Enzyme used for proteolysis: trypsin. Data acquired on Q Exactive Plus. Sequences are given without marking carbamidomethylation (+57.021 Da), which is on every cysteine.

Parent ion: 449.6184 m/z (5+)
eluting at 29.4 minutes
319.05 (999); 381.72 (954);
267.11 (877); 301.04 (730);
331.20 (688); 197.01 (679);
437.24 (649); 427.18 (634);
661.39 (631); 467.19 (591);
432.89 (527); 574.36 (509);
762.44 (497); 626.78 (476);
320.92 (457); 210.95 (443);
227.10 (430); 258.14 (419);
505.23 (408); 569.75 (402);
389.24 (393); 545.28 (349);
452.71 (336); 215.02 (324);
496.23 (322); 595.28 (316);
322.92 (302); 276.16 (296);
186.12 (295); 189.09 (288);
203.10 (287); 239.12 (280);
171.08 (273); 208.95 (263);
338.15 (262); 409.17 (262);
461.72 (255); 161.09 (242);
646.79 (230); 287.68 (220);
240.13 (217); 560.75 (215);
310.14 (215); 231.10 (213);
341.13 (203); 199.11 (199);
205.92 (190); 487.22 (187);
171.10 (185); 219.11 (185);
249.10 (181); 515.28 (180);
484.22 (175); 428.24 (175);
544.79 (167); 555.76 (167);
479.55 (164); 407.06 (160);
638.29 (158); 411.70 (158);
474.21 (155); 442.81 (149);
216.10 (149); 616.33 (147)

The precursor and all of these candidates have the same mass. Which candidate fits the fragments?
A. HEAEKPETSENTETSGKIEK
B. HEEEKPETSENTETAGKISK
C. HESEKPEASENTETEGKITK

Option A.

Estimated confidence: 99%
Annotated peaks:
int. TS-CO: 161.09
int. TS-H2O: 171.08
int. GK: 186.12
int. TS: 189.09
int. PE-CO: 199.11
int. ET-CO: 203.10
int. NT: 216.10
int. PE: 227.10
int. ET: 231.10
a2+: 239.12
b2-H2O+: 249.10
y2-H2O+: 258.14
b2+: 267.11
y2+: 276.16
y5++: 287.68
y6++: 331.20
b3+: 338.15
y7++: 381.72
y3+: 389.24
y8-H2O++: 437.24
b8-H2O++: 452.71
b8++: 461.72
b4+: 467.19
b9-H2O++: 496.23
b9++: 505.23
y10-H2O++: 544.79
y10-NH3++: 545.28
b10-H2O++: 560.75
b10++: 569.75
y5+: 574.36
b5+: 595.28
b11++: 626.78
y6+: 661.39
y7+: 762.44